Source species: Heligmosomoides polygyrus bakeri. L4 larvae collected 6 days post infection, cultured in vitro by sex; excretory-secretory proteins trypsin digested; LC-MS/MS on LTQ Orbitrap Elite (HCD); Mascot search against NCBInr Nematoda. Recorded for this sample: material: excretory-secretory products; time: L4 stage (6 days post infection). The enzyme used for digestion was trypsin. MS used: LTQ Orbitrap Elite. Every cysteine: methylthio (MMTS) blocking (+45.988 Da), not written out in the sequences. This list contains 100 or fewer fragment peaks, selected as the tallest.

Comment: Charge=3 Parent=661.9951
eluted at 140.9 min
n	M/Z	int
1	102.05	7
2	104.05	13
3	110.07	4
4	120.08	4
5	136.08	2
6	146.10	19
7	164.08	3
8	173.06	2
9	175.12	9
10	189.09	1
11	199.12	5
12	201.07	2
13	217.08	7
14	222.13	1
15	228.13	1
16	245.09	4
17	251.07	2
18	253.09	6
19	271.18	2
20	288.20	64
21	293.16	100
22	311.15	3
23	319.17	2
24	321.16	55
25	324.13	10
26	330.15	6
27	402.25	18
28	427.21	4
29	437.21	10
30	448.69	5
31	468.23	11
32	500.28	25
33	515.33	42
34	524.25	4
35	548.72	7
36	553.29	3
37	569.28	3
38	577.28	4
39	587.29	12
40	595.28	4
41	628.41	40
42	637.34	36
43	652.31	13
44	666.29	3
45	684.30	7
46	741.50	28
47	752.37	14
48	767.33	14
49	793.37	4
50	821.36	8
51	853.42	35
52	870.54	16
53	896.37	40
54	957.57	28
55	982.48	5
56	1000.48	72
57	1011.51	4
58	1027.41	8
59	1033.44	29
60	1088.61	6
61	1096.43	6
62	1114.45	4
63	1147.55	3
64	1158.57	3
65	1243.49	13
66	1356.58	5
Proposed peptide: DHAISAGDEMSELLLNLR
ID confidence: 0.99
Modified residues: none; Molecular formula: C83H138N24O30S; Precursor mass error: -4.9 ppm; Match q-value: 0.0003; Source protein: EF-hand domain-containing protein (HPBE_LOCUS6979, A0A3P7XAC0); Protein positions: 116-133; Protein's organism: Heligmosomoides polygyrus; Measured neutral mass: 1982.963 Da; Order not fixed by the main ion series: D1-H2, G7-D8
What each peak is: {"288.20": "y_2", "515.33": "y_4", "896.37": "b_9", "628.41": "y_5", "741.50": "y_6", "957.57": "y_8", "402.25": "y_3", "870.54": "y_7", "767.33": "b_8", "1243.49": "b_12", "104.05": "imm M", "437.21": "b_4", "324.13": "b_3", "175.12": "y_1", "1027.41": "b_10", "548.72": "b_11-H2O(2+)", "102.05": "imm E", "1096.43": "b_11-H2O", "253.09": "b_2", "1088.61": "y_9", "448.69": "b_9(2+)", "1356.58": "b_13", "577.28": "b_6-H2O", "595.28": "b_6", "524.25": "b_5", "110.07": "imm H", "1114.45": "b_11", "173.06": "internal GD", "271.18": "y_2-NH3"}